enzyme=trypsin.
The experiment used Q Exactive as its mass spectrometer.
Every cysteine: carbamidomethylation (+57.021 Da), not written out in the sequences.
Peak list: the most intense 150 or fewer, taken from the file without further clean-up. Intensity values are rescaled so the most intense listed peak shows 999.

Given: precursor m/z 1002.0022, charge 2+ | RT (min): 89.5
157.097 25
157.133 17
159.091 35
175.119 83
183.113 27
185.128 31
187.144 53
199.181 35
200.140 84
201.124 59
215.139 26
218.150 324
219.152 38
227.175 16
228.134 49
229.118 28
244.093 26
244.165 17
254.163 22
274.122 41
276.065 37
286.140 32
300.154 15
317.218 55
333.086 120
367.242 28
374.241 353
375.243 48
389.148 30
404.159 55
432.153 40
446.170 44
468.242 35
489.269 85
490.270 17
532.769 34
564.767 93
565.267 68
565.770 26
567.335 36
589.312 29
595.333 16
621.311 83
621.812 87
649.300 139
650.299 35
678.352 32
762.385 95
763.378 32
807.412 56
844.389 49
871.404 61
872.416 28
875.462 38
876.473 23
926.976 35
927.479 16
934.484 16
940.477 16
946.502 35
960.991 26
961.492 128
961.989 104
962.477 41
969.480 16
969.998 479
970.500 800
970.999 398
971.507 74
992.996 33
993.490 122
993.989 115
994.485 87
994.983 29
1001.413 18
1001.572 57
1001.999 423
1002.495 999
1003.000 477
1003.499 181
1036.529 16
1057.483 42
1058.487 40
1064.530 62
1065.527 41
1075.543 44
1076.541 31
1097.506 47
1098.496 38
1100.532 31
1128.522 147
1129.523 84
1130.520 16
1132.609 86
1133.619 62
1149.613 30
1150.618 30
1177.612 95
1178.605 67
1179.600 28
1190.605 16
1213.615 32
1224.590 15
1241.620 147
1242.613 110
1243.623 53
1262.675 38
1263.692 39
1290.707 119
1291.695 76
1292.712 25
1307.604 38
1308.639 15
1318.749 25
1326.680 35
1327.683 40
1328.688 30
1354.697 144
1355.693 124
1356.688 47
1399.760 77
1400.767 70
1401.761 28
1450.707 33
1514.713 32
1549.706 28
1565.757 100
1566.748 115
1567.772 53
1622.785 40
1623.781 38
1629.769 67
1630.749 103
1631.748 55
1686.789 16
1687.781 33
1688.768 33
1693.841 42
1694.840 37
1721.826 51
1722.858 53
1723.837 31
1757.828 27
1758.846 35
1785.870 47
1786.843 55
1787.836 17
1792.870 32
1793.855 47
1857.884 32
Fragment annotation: precursor²⁺+i 1002.495, precursor-CH4SO²⁺+i 970.500, precursor-CH4SO²⁺ 969.998, precursor²⁺+2i 1003.000, precursor²⁺ 1001.999, precursor-CH4SO²⁺+2i 970.999, y4 374.241, y2 218.150, precursor²⁺+3i 1003.499, b10 1241.620, b9 1128.522, b11 1354.697, y6 649.300, b11+i 1355.693, precursor-NH3²⁺ 993.490, int CDG 333.086, b11-CH4SO 1290.707, precursor-NH3²⁺+i 993.989, b13-CH4SO+i 1566.748, b10+i 1242.613, b13-CH4SO 1565.757, b10-CH4SO 1177.612, y7 762.385, b9²⁺ 564.767, b10²⁺+i 621.812, precursor-NH3²⁺+2i 994.485, y5 489.269, y2-H2O 200.140, b9+i 1129.523, b10²⁺ 621.311, precursor-CH4SO²⁺+3i 971.507, b9²⁺+i 565.267, b13 1629.769, b9-CH4SO 1064.530, b7 871.404, y2-NH3 201.124, b7-CH4SO 807.412, y3 317.218, b10+2i 1243.623, int GVA 228.134, y4+i 375.243, b11+2i 1356.688, b15 1785.870, int LCDG 446.170, b8 1057.483, b9-CH4SO+i 1065.527, b14-CH4SO 1622.785, int CDGV 432.153, b8+i 1058.487, y8 875.462, y2+i 219.152, b14-CH4SO+i 1623.781, a5 567.335, y9 946.502, y6+i 650.299, W immonium 159.091, precursor-H2O²⁺ 992.996, a10 1213.615, b12 1514.713, a9 1100.532, int LCD 389.148, precursor-NH3²⁺+3i 994.983, b3 367.242, b9²⁺+2i 565.770, y8+i 876.473, b2 254.163, y5+i 490.270, b5 595.333, b9+2i 1130.520, b14 1686.789, b10-NH3 1224.590
Suggested sequence: RPINNM(+15.99)EWALLCDGVAK (confidence 99%)
Chemical formula: C86H139N25O26S2
Precursor error: +6.7 ppm
Intensity explained: 73%
Backbone bonds with an ion: 12 of 16
Precursor neutral mass: 2001.990 Da
Order not shown by the fragments: R1-P2, M6-E7, A16-K17